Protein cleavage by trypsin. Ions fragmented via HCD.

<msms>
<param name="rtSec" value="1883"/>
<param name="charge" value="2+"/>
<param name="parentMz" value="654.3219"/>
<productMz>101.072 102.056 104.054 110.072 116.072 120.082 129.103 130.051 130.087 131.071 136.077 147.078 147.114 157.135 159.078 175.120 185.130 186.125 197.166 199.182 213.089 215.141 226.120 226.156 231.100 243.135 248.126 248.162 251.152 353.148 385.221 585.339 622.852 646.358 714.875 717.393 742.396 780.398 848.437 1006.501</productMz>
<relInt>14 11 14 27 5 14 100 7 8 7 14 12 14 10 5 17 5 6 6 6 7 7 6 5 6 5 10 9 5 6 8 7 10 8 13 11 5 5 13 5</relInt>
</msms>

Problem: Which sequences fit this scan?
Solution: ETASAMATLGEAR - very high, 99%

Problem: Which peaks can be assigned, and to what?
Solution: y1 175.120; y6 646.358; y7 717.393; y8 848.437; y10 1006.501; b2 231.100; b2-18 213.089; a1 102.056; M immonium 104.054

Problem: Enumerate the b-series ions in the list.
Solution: b2.

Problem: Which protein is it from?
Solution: Lysine-specific demethylase 5B (KDM5B, Q9UGL1), residues 1137 to 1149.

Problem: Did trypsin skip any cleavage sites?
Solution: No site was missed.

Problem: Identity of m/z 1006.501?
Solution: m/z 1006.501 corresponds to y10, i.e. the last 10 residues (SAMATLGEAR), charge 1+.